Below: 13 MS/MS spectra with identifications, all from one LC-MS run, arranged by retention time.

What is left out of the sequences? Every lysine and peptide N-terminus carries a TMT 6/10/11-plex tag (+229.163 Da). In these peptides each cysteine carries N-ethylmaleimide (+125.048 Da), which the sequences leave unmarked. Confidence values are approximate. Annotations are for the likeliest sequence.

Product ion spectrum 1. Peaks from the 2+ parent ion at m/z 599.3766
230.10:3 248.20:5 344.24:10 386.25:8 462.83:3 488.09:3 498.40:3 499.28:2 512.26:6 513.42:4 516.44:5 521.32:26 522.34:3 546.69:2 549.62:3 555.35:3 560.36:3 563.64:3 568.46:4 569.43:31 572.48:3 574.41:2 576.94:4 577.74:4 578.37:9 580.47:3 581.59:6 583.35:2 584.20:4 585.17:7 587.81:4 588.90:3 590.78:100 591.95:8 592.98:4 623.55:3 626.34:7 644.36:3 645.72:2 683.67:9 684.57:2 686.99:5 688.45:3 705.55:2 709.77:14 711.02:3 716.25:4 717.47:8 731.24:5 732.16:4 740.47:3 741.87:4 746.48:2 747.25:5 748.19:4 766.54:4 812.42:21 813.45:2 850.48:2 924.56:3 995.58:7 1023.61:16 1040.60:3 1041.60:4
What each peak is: y7 812.42 | b7 1023.61 | b1 386.25 | y6 626.34 | b2-NH3 555.35 | b6 924.56 | b5-NH3 850.48 | y7 13C 813.45
First choice: RWPVVGVR
Conf.: 0.90

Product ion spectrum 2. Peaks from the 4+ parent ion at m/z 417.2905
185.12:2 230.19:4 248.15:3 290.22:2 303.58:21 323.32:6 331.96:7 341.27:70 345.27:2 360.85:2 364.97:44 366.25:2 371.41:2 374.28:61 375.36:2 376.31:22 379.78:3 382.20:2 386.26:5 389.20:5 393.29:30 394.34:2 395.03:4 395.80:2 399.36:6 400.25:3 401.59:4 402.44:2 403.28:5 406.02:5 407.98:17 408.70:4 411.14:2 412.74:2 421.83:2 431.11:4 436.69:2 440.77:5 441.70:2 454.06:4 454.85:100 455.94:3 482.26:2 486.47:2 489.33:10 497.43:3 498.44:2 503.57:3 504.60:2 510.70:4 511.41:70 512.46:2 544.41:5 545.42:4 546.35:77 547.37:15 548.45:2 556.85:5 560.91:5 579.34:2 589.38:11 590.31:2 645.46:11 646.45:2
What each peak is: b4^2 454.85 | y3 546.35 | b5^3 341.27 | b5^2 511.41 | b6^3 374.28 | b7^3 393.29 | y1 376.31 | b4^3 303.58 | y3 13C 547.37 | b7^2 589.38 | y4 645.46 | y2 489.33 | y4 13C 646.45
First choice: KALHLVGLK
Conf.: 0.99

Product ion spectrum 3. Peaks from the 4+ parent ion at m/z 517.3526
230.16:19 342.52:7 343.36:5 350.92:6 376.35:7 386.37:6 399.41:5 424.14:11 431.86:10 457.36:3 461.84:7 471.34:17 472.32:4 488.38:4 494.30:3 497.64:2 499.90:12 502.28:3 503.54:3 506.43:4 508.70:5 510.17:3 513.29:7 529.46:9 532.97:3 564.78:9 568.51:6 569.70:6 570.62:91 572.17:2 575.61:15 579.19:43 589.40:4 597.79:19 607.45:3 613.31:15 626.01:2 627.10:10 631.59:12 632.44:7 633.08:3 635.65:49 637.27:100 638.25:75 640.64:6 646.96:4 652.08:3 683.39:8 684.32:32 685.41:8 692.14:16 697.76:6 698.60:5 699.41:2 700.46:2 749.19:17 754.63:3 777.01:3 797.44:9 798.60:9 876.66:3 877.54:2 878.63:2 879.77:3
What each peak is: y7^2 635.65 | y6^2 579.19 | b4 or b8^2 684.32 | b2 471.34 | y9^2 749.19 | y8^2 692.14 | y11^3 575.61 | y9^3 499.90 | y7^3 424.14 | b5 797.44 | y5^2 529.46 | y1 376.35 | b2 13C 472.32 | y4 700.46
First choice: LQVNILVKPARK
Conf.: 0.99

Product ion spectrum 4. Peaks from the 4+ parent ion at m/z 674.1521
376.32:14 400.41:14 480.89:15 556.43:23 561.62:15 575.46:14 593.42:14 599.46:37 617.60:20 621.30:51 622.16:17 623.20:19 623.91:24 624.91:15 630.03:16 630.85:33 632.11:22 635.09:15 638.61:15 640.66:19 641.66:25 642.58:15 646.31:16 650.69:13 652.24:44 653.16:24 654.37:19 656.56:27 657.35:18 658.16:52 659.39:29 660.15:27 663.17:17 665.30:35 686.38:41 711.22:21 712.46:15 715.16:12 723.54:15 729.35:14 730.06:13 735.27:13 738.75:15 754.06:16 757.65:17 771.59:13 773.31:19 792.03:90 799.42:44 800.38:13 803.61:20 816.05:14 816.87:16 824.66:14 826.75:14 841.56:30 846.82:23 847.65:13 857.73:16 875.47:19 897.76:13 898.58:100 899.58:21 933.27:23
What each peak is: b6 or y11^2 898.58 | y9^2 792.03 | y7^2 621.30 | b5 or b12^2 799.42 | b4 686.38 | y11^3 599.46 | y10^2 841.56 | b8^2 556.43 | y1 376.32
First choice: QLTNLVNVCLGSHINKK
Conf.: 0.99

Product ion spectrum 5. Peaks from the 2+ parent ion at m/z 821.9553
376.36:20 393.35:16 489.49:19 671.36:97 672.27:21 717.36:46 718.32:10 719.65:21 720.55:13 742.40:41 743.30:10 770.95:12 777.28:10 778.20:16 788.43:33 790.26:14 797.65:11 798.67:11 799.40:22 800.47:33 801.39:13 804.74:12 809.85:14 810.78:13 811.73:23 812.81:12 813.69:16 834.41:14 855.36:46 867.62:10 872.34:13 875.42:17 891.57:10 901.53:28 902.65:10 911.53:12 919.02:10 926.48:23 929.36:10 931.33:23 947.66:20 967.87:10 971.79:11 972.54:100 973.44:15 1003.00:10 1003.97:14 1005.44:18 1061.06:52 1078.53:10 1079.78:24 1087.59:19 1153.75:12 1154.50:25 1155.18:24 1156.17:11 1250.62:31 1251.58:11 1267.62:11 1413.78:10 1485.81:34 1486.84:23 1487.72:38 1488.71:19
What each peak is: y6 972.54 | b3 671.36 | y3 717.36 | b5 855.36 | b4 742.40 | y4 788.43 | y8 1250.62 | y5 901.53 | b7 1154.50 | b6 926.48 | b3 13C 672.27 | y1 376.36 | y7 1087.59 | y2 489.49 | b1 393.35 | y6 13C 973.44 | b8 1267.62 | y8 13C 1251.58 | b4 13C 743.30 | y3 13C 718.32 | y5 13C 902.65
First choice: YYDAIACLK
Conf.: 0.99

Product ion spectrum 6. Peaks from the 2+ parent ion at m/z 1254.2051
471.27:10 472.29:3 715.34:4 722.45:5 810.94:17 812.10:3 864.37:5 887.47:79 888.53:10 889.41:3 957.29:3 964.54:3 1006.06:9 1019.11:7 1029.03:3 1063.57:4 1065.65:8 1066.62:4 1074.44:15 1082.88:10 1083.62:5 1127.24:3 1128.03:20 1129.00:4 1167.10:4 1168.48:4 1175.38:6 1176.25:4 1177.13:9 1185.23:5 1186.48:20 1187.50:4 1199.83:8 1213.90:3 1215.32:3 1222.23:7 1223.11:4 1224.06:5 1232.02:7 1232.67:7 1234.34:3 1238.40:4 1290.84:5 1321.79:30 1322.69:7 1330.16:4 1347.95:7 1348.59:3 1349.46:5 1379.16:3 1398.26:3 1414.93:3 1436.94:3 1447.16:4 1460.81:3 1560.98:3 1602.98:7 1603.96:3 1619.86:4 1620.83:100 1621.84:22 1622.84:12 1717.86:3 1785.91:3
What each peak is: y12 1620.83 | b6 887.47 | y9 1321.79 | y12 13C 1621.84 | b9 1186.48 | y12^2 810.94 | b2 471.27 | b6 13C 888.53 | y17^2 1082.88 | y16^2 1019.11 | y9 13C 1322.69 | y6 722.45 | b9-H2O 1168.48 | b4 715.34 | b9 13C 1187.50 | b2 13C 472.29 | y13-H2O 1717.86 | b12 1785.91 | y10 1436.94
First choice: LQPFGDPSDLKEAVTYIR
Conf.: 0.99

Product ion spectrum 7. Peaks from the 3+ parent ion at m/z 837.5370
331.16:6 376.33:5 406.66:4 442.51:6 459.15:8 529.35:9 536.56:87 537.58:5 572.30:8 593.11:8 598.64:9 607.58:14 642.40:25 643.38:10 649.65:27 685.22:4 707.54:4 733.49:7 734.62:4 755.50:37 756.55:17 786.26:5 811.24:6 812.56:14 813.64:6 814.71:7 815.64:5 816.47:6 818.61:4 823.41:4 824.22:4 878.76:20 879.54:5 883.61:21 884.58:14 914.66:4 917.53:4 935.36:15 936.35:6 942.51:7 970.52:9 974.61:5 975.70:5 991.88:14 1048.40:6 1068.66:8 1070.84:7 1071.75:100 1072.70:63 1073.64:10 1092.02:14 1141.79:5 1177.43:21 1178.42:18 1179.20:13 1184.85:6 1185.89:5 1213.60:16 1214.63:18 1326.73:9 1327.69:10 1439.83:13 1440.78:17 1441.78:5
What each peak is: y5 1071.75 | y5^2 536.56 | y5 13C 1072.70 | b5 755.50 | y7^2 649.65 | b4 642.40 | b7 883.61 | y12^2 878.76 | b5 13C 756.55 | b10 1213.60 | y13^2 935.36 | y14^2 991.88 | b7 13C 884.58 | b10^2 607.58 | y16^2 1092.02 | b6 812.56 | b12 1439.83 | b4 13C 643.38 | b3 529.35 | b8 970.52 | b11 1326.73 | y6^2 593.11 | b16^2 1068.66 | y2 733.49 | y10^2 814.71 | b6 13C 813.64 | y6 1184.85 | y15^2 1048.40 | y6 13C 1185.89 | y1 376.33 | y4 974.61 | y2 13C 734.62
First choice: VSILIGASQDLIPQLKK
Conf.: 0.99

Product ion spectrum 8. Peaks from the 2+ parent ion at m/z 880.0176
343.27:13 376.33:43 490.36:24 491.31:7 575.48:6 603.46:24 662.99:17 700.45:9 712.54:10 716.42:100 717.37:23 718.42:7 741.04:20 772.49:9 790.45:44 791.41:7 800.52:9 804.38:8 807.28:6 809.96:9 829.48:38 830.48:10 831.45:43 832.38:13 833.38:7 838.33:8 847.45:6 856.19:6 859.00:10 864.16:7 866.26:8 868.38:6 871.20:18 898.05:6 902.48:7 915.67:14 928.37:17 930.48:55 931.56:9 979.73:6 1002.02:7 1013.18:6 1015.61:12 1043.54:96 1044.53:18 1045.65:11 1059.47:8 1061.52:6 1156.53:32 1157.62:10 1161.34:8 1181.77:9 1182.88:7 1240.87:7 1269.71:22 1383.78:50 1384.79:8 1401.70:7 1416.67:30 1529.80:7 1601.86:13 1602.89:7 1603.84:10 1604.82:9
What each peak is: y4 716.42 | b6 1043.54 | b5 930.48 | b9 1383.78 | y1 376.33 | b4 831.45 | y5 829.48 | y7 1156.53 | y9 1416.67 | b3 603.46 | b2 490.36 | y4 13C 717.37 | y8 1269.71 | b6 13C 1044.53 | prec-H2O^2 871.20 | b1 343.27 | b4 13C 832.38 | a6 1015.61 | y5 13C 830.48 | y7 13C 1157.62 | b5 13C 931.56 | b9 13C 1384.79 | a5 902.48 | y2 491.31 | a3 575.48
First choice: LFLCVLPQDK
Conf.: 0.99

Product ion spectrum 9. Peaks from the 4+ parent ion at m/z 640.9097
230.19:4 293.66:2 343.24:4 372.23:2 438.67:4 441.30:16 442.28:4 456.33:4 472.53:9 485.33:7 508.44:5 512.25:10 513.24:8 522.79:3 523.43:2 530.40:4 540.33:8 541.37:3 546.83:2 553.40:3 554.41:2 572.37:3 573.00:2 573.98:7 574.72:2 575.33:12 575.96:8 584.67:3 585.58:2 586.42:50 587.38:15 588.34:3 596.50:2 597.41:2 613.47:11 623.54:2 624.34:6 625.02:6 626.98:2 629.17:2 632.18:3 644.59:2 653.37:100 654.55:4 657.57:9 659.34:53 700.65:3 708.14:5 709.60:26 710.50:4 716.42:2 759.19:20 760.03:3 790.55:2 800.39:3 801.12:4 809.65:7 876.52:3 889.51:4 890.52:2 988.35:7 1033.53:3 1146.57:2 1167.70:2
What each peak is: b12^2 653.37 | y15^3 659.34 | y3 or b4 586.42 | b13^2 709.60 | b14^2 or y18^3 759.19 | y8^2 657.57 | y4^2 or y9^3 472.53 | b15^2 809.65 | b10^2 573.98 | b11^2 624.34 | y9^2 708.14 | b7 889.51 | b9 1033.53 | b6 790.55 | b10 1146.57 | b7 13C 890.52 | a2 372.23
First choice: GLVSGFVSGITGIVTKPIK
Conf.: 0.99

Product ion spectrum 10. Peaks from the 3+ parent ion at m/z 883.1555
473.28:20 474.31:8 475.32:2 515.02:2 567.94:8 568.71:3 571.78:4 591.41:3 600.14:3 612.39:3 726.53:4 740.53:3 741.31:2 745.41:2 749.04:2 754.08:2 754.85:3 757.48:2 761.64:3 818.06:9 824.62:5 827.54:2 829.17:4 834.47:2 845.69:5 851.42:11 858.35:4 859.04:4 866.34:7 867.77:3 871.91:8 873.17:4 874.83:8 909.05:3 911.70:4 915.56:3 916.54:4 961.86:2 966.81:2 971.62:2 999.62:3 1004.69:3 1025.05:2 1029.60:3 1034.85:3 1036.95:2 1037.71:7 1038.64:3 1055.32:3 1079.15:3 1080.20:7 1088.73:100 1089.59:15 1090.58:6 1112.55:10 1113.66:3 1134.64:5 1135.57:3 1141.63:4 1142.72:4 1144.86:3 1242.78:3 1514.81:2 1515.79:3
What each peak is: y2 473.28 | y2 13C 474.31 | y7 1037.71 | y8 1134.64 | b9 1141.63 | y8 13C 1135.57 | b7 915.56 | b3 591.41 | y11^2 754.08
First choice: LTFPGGLLIGCSPGFM[Oxidation]NVPK
Conf.: 0.90

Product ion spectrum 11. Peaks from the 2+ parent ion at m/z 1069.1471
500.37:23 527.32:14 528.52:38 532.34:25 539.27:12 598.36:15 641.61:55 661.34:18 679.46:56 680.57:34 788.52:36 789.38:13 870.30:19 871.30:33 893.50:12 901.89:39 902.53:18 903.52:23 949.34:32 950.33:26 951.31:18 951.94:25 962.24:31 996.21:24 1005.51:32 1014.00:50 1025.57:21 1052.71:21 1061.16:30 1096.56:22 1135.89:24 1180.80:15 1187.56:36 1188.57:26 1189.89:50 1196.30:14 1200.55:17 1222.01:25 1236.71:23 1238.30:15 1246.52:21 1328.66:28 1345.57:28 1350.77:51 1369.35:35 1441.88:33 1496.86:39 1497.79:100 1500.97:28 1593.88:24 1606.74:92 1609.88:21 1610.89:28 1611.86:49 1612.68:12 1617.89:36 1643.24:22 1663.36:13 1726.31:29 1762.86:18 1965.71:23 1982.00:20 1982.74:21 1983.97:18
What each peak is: y4 679.46 | b4 641.61 | y12 1496.86 | b3 528.52 | b9 1187.56 | b5 788.52 | b12-NH3 1441.88 | b11 1345.57 | b11-NH3 1328.66 | b9 13C 1188.57 | y3 532.34 | a3 500.37 | y13 1609.88 | b6 902.53 | y4-H2O 661.34 | b5 13C 789.38 | y6 893.50
First choice: ANIIFNTALGTIFGVK
Conf.: 0.99

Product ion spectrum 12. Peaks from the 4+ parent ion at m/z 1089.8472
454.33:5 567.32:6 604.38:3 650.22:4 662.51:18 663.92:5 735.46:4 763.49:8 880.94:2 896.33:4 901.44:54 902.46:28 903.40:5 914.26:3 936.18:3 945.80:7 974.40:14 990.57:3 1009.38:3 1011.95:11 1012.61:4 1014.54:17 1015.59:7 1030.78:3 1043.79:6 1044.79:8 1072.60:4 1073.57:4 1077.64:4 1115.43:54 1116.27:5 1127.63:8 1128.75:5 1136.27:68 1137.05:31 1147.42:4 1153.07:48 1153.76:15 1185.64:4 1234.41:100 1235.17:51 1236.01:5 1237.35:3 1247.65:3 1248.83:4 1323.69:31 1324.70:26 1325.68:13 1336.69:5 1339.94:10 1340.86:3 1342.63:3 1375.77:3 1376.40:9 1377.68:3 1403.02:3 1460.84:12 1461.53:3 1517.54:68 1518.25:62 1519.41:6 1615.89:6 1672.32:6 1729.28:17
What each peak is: b19^2 1234.41 | b17^2 1136.27 | b24^2 1517.54 | y9 901.44 | y13 1323.69 | y9 13C 902.46 | y13 13C 1324.70 | y13^2 662.51 | y10 1014.54 | b23^2 1460.84 | y11 1127.63 | y10 13C 1015.59 | y18^2 945.80 | y20^2 1043.79 | y11 13C 1128.75 | y6 604.38 | b10-H2O 1375.77
First choice: YWGTPIPIVHCPACGPVPVPLQDLPVILPSIASLTGR
Conf.: 0.90

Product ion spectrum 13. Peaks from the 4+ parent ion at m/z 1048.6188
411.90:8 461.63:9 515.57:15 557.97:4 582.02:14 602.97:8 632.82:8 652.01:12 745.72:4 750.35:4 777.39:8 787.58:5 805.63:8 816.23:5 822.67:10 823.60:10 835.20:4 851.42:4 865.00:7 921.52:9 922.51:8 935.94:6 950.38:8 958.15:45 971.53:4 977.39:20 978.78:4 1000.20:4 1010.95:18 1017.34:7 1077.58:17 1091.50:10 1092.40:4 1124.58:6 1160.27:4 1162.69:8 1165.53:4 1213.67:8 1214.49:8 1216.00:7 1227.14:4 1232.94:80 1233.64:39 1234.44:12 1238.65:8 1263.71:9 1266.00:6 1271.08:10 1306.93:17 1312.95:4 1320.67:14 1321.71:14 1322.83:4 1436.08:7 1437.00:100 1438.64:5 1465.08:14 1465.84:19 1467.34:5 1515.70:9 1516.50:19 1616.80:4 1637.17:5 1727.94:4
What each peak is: y21^2 1232.94 | y24^3 958.15 | y18^2 1077.58 | b3 515.57 | b9^2 582.02 | b11 1320.67 | b11 13C 1321.71 | y25^2 1465.08 | b6 822.67 | b7 921.52 | y26^2 1515.70 | b10 1263.71 | b7^2 461.63 | y9^2 602.97 | b6^2 411.90 | b9 1162.69 | y16^2 1000.20 | b14 1727.94
First choice: TLAPPLVQITGPYFPTLPGLVLQVLEPPQHGALQK
Conf.: 0.90

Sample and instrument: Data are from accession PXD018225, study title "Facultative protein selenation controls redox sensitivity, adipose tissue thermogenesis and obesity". Sample from Mus musculus. Tissue homogenized with TCEP and iodoacetamide or NEM alkylation, LysC/trypsin digestion, C18 SPE; nanoLC C18 180 min gradient, data-dependent MS/MS on Orbitrap (Fusion/Velos), some experiments with TMT SPS-MS3 quantitation. Enzyme used for proteolysis: trypsin. Instrument used: LTQ Orbitrap Velos. Fragmentation used: CID. Fragments were measured at unit resolution, so match them within 0.5 m/z.